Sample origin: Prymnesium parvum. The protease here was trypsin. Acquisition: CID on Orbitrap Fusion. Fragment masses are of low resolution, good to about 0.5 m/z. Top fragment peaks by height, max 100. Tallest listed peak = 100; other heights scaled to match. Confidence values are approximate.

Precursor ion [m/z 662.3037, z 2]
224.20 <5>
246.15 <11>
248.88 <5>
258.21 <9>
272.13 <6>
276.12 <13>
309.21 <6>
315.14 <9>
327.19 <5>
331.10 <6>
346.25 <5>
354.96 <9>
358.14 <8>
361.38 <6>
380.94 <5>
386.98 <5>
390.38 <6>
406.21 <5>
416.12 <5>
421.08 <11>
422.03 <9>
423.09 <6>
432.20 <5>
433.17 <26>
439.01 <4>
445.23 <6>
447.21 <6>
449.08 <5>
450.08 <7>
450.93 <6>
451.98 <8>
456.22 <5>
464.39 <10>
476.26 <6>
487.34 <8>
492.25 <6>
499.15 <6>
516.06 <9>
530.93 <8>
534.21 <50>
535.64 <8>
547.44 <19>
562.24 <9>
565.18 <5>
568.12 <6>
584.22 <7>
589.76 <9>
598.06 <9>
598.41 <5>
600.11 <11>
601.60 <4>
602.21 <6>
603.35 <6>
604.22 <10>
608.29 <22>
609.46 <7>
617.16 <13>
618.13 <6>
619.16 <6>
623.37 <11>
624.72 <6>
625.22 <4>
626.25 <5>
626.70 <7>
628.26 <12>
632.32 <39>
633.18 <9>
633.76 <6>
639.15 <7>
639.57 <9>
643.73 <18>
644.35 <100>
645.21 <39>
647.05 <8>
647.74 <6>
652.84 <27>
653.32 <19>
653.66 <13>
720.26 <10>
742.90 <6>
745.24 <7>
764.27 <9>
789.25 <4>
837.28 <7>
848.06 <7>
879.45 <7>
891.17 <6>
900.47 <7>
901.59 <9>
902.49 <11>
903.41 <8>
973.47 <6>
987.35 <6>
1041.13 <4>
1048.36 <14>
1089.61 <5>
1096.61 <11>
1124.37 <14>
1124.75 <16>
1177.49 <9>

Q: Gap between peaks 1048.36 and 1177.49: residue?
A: Taking the difference yields 129.13, in agreement with glutamate (E), residue mass 129.04.

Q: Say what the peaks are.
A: 276.12 -> y2, 315.14 -> b3, 445.23 -> b4-17, 476.26 -> y4, 604.22 -> y5, 653.32 -> precursor-18^2, 720.26 -> b6, 1048.36 -> b9, 1124.37 -> y9, 1177.49 -> b10

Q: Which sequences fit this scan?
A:
1) AKDFEEQAEEK	99%

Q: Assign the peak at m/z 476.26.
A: You are looking at y4 at m/z 476.26, which corresponds to the last 4 residues (AEEK), charge 1+.

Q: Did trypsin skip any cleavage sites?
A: 1, on the C-terminal side of K2.

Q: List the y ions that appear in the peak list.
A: y2, y4, y5 and y9.